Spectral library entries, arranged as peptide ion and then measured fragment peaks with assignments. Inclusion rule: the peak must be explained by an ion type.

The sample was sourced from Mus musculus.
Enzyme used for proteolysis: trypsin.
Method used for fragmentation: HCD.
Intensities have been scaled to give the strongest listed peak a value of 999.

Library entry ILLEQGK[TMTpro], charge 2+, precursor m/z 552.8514
199.181 <559> <a2>
215.139 <133> <internal-LE-CO>
227.175 <732> <b2>
240.098 <101> <internal-EQ-H2O>
243.134 <221> <internal-LE>
258.109 <44> <internal-EQ>
305.215 <30> <tag ion>
340.260 <138> <b3>
353.182 <19> <internal-LEQ-H2O>
356.218 <77> <internal-LLE>
371.193 <91> <internal-LEQ>
374.220 <23> <y4-H2O++>
374.712 <40> <y4-NH3++>
383.226 <30> <y4++>
430.762 <26> <y5-H2O++>
431.254 <24> <y5-NH3++>
439.768 <51> <y5++>
441.308 <29> <a4>
451.320 <186> <y1>
469.303 <64> <b4>
484.277 <43> <internal-LLEQ>
496.310 <22> <y6++>
508.341 <999> <y2>
543.849 <12> <p-H2O++>
597.361 <17> <b5>
618.391 <55> <y3-H2O>
619.374 <261> <y3-NH3>
636.399 <616> <y3>
747.433 <142> <y4-H2O>
748.417 <31> <y4-NH3>
765.442 <561> <y4>
861.501 <25> <y5-NH3>
878.527 <310> <y5>
991.612 <14> <y6>
Match probability: 0.99

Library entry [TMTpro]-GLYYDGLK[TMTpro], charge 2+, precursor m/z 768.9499
136.076 <53> <Imm-Y>
305.214 <83> <tag ion>
362.236 <193> <b1>
447.327 <104> <a2>
451.321 <347> <y1>
475.322 <297> <b2>
564.405 <71> <y2>
610.390 <94> <a3>
621.427 <988> <y3>
638.385 <350> <b3>
718.445 <21> <y4-H2O>
719.428 <19> <y4-NH3>
736.454 <317> <y4>
759.948 <87> <p-H2O++>
773.451 <56> <a4>
801.447 <276> <b4>
899.517 <284> <y5>
916.475 <999> <b5>
973.496 <150> <b6>
1058.587 <77> <a7>
1062.580 <225> <y6>
1086.581 <245> <b7>
1175.661 <88> <y7>
Match probability: 0.99